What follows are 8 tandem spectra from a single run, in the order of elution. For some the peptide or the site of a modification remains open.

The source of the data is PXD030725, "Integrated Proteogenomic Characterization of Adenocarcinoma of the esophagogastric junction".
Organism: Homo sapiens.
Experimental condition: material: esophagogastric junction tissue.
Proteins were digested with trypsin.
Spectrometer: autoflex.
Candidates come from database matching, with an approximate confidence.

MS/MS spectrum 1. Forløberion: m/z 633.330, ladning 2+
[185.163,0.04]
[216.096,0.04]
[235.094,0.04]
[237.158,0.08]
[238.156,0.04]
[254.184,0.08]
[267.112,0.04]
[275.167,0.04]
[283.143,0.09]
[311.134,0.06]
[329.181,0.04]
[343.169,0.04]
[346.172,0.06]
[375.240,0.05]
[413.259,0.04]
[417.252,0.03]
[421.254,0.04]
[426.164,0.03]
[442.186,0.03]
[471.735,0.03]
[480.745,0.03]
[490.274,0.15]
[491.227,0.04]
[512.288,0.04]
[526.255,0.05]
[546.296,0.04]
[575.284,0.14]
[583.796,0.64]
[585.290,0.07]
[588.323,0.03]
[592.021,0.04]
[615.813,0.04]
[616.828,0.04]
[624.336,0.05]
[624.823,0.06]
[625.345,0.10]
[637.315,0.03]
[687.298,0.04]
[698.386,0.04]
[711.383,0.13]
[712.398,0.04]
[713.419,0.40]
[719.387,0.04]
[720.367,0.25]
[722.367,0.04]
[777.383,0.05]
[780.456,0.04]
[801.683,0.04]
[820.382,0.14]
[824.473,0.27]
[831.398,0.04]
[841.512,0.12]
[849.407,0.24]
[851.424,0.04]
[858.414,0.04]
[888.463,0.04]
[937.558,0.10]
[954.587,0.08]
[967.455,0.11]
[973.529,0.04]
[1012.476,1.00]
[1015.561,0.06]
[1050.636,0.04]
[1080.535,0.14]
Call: no reliable match

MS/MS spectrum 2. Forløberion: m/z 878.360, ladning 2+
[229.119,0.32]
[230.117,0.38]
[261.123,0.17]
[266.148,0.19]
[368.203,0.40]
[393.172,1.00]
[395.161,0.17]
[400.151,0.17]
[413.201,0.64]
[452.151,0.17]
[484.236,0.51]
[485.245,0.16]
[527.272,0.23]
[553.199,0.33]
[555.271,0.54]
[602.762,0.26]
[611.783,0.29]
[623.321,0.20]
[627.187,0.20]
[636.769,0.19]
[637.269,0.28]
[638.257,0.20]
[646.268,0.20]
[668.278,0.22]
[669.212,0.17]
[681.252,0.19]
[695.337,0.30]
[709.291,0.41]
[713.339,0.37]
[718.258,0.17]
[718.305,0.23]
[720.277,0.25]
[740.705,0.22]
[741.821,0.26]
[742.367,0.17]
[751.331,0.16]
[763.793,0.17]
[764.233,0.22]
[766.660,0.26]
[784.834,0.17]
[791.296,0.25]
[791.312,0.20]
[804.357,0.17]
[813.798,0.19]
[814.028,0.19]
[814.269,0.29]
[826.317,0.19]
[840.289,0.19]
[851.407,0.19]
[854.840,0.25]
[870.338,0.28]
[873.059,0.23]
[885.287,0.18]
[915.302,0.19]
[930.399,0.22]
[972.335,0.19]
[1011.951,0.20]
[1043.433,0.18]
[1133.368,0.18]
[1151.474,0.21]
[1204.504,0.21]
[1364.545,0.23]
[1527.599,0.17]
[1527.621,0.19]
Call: PSVEAAGTGC[Carbamidomethyl]C[Carbamidomethyl]LC[Carbamidomethyl]YPN (high)
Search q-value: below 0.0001
From protein: Tetraspanin-15 (TSPAN15, O95858)
Position in protein: 279-294
Marked peaks:
266.148	b3-H2O
393.172	y3
413.201	b4
484.236	b5
553.199	y4
555.271	b6
695.337	b8-H2O
713.339	b8
826.317	y6
930.399	b10

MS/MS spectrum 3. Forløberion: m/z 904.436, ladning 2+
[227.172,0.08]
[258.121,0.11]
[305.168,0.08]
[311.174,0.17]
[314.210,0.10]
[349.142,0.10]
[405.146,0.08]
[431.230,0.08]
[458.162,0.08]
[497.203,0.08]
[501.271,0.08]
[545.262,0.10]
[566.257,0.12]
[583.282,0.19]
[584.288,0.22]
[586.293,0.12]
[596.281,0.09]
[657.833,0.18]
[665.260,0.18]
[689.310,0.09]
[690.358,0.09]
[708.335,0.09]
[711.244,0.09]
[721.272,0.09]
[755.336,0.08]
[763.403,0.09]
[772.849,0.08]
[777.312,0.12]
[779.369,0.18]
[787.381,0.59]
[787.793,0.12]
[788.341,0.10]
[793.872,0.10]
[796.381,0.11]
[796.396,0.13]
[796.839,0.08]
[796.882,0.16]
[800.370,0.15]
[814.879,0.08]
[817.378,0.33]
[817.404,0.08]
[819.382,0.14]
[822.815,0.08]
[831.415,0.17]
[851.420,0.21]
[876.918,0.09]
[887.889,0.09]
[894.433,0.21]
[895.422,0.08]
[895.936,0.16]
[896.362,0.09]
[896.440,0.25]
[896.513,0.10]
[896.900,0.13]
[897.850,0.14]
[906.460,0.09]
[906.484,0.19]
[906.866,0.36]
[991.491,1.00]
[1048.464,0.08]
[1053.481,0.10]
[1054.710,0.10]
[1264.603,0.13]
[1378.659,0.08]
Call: FSPVNSGQPPNYEMLK (medium)
Marked peaks:
431.230	b4
545.262	b5
583.282	internal PVNSGQ
689.310	b7
779.369	y6-H2O
787.381	y14(2+)
800.370	b8-NH3
817.378	b8
894.433	y7
895.422	parent-H2O(2+)
895.936	parent-NH3(2+)
896.440	b9-H2O
991.491	y8

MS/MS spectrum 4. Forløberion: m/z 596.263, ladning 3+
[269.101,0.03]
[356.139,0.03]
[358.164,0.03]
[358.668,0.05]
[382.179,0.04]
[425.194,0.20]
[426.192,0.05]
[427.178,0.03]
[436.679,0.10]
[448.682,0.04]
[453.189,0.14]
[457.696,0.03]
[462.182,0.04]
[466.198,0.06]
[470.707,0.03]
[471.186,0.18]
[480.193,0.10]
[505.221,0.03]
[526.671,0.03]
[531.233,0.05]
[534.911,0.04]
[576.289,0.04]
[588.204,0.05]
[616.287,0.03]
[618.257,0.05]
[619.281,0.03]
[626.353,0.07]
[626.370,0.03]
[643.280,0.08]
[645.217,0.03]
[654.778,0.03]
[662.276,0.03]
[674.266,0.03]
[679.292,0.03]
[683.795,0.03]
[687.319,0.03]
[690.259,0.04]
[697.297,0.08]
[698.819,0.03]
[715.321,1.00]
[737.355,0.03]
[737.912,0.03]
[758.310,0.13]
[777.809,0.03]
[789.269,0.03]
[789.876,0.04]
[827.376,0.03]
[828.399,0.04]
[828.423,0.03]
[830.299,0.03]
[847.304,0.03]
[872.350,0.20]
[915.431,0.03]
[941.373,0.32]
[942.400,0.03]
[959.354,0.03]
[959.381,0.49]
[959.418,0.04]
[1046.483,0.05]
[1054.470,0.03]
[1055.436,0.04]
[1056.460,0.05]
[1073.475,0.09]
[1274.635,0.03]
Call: LGDHGYDNSLPSMHPF (fairly high)
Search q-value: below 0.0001
From protein: Bis(5'-adenosyl)-triphosphatase ENPP4 (ENPP4, Q9Y6X5)
Position in protein: 333-348
Marked peaks:
356.139	internal SMH
358.164	y6(2+)
436.679	b8(2+)
453.189	internal PSMH
471.186	b9-H2O(2+)
480.193	b9(2+)
531.233	y4
643.280	b6
715.321	y6
758.310	b7
828.399	y7
872.350	b8
915.431	y8
941.373	b9-H2O
959.381	b9
1054.470	b10-H2O
1055.436	b10-NH3

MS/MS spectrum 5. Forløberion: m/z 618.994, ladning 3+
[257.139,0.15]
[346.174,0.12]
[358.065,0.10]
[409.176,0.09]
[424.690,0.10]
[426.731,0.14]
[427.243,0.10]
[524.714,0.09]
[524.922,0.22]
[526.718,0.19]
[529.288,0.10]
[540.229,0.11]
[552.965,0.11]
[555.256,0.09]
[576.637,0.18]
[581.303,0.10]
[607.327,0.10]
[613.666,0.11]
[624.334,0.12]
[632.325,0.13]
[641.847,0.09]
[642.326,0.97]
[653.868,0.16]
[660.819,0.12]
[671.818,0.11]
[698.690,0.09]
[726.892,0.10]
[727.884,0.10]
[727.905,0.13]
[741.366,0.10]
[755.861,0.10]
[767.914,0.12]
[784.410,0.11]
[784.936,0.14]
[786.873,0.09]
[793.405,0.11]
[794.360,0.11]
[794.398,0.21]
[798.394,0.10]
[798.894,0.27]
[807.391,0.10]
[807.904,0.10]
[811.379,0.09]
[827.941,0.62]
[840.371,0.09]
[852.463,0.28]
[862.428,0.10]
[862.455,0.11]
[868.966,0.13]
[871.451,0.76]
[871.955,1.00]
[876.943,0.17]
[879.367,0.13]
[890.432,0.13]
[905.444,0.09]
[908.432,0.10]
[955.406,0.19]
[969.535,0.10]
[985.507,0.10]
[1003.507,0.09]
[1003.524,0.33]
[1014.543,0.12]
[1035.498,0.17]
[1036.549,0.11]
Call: LSSDFRPSLPLPHFNK (fairly high)
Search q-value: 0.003
From protein: WD repeat-containing protein 18 (WDR18, Q9BV38)
Position in protein: 326-341
Marked peaks:
426.731	y7(2+)
581.303	y15(3+)
607.327	b11(2+)
642.326	y5
726.892	y12(2+)
784.410	y13(2+)
827.941	y14(2+)
852.463	y7
862.455	y15-H2O(2+)
871.451	y15(2+)
871.955	y15(2+)+i
890.432	b8
985.507	b9-H2O
1003.524	b9

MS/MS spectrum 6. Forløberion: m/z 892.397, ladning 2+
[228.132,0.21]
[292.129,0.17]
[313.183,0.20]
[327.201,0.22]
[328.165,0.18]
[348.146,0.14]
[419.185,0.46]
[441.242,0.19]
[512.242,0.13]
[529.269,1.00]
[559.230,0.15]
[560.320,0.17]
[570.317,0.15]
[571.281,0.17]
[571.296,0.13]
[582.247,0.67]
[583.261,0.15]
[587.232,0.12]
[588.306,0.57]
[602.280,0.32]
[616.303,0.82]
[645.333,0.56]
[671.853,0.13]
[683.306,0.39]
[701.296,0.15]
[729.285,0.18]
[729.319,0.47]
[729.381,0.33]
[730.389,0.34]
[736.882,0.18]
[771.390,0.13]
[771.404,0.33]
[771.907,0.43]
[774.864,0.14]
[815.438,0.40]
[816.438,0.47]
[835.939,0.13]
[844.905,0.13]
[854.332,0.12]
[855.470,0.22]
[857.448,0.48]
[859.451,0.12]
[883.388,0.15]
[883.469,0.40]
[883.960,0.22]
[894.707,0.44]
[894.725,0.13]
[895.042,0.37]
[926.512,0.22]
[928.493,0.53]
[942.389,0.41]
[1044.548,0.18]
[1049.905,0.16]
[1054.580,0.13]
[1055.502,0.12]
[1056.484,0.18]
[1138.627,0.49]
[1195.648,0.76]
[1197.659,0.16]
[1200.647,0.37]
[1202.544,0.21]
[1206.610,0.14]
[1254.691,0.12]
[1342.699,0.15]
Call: VQVPNC[Carbamidomethyl]DEIFYAGTGN (fairly high)
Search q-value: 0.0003
From protein: Coatomer subunit alpha (COPA, P53621)
Position in protein: 448-463
Marked peaks:
228.132	b2
327.201	b3
348.146	y4
419.185	y5
582.247	y6
729.319	y7
883.388	parent-H2O(2+)
942.389	b8
1202.544	b10

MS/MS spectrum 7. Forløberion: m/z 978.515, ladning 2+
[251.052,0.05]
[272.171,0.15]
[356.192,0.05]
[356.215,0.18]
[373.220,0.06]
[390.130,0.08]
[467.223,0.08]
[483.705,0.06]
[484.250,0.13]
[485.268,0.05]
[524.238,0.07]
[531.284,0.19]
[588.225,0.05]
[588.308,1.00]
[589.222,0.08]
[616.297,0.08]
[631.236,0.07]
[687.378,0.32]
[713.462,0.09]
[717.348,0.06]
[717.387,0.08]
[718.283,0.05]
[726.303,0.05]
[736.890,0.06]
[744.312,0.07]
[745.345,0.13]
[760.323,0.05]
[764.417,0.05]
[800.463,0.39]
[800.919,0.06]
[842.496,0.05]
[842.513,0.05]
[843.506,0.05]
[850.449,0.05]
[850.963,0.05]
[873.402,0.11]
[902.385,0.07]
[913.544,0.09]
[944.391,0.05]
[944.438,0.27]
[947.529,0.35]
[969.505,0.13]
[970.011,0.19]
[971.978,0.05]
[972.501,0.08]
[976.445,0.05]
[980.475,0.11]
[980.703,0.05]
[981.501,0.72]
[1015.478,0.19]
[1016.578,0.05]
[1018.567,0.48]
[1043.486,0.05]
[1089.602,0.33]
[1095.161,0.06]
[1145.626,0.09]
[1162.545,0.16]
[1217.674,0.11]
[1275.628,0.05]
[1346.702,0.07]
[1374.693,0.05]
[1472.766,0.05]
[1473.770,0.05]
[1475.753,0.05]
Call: QGAVQGPEEFAEGLVIGVR (low)
Marked peaks:
356.192	b4
467.223	b5-NH3
484.250	b5
524.238	b6-NH3
713.462	y7
736.890	y14(2+)
800.919	y15(2+)
842.513	y8
850.449	y16(2+)
913.544	y9
969.505	parent-H2O(2+)
970.011	parent-NH3(2+)
1015.478	a10
1043.486	b10
1472.766	y14
1473.770	y14+i

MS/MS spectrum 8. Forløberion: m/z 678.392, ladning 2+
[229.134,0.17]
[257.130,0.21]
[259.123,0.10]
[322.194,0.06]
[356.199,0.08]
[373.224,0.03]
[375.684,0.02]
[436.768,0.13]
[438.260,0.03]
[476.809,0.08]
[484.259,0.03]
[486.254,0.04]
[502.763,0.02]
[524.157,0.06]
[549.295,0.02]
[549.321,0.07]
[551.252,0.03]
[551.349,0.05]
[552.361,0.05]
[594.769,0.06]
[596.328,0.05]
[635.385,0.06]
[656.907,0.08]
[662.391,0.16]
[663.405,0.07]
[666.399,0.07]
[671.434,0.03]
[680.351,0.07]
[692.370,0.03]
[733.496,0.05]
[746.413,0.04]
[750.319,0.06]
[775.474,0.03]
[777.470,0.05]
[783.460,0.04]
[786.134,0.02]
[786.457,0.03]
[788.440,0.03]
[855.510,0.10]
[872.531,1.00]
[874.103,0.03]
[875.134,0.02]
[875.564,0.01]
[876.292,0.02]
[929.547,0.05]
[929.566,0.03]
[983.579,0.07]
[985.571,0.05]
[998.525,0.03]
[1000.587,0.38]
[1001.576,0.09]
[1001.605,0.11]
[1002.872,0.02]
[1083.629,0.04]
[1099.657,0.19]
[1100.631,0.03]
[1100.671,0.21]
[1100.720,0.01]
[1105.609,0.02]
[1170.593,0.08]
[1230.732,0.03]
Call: [Delta:H(2)C(2)]-VMVQPINLIFR (medium)
Marked peaks:
229.134	a2
257.130	b2
356.199	b3
436.768	y7(2+)
484.259	b4
551.349	internal PINLI
662.391	y5
775.474	y6
855.510	y7-NH3
872.531	y7
1000.587	y8
1099.657	y9